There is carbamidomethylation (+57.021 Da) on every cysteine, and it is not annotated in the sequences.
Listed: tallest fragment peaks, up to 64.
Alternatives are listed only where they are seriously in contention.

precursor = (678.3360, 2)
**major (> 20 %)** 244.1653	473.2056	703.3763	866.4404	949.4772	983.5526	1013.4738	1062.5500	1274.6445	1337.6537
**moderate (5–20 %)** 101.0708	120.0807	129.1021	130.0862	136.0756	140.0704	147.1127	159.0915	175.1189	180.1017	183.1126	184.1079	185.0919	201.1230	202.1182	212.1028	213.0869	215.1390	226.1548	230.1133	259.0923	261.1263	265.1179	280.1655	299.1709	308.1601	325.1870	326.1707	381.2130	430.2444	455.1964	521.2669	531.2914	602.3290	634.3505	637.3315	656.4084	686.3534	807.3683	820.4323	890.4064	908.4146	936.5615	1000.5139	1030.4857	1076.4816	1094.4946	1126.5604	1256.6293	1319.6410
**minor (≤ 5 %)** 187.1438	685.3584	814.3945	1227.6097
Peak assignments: 147.1127 -> y1 +K, 244.1653 -> y2 +P, 430.2444 -> y3 +W, 531.2914 -> y4 +T, 602.3290 -> y5 +A, 703.3763 -> y6 +T, 866.4404 -> y7 +Y, 1013.4738 -> y8 +M(ox), 1126.5604 -> y9 +L, 1227.6097 -> y10 +T, 230.1133 -> b2 +QT, 129.1021 -> y1-H2O, 130.0862 -> y1-NH3, 226.1548 -> y2-H2O, 686.3534 -> y6-NH3, 949.4772 -> y8-CH4SO, 212.1028 -> b2-H2O, 213.0869 -> b2-NH3, 325.1870 -> b3-H2O, 326.1707 -> b3-NH3, 473.2056 -> b4-NH3, 807.3683 -> b7-H2O, 908.4146 -> b8-H2O, 1094.4946 -> b9-H2O, 101.0708 -> a1, 202.1182 -> a2, 187.1438 -> int. TL-CO, 215.1390 -> int. TL, 261.1263 -> int. LM(ox), 265.1179 -> int. YT, 136.0756 -> imm(Y), 159.0915 -> imm(W)
Peptide candidates:
  QTLM(ox)YTATWPK (0.99)
Formula: C62H94N14O18S
Theoretical neutral mass: 1354.6591 Da
Precursor mass error: -1.2 ppm
Intensity explained: 57%
Backbone bonds with an ion: 10 of 10
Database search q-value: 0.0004
Precursor neutral mass: 1354.657 Da

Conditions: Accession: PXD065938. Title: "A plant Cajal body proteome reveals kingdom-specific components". Sample from Nicotiana benthamiana. Conditions of this sample: material: leaf nuclear fractions and isolated Cajal bodies; extract: fluorescence-activated sorted nuclei and particles, crosslink reversed; method: label-free, Orbitrap Exploris 480, top20 HCD; pooled peak list. Peptides were generated by digestion with trypsin. Peaks come from MaxQuant's processed lists, in which most multiply charged fragments are given as 1+.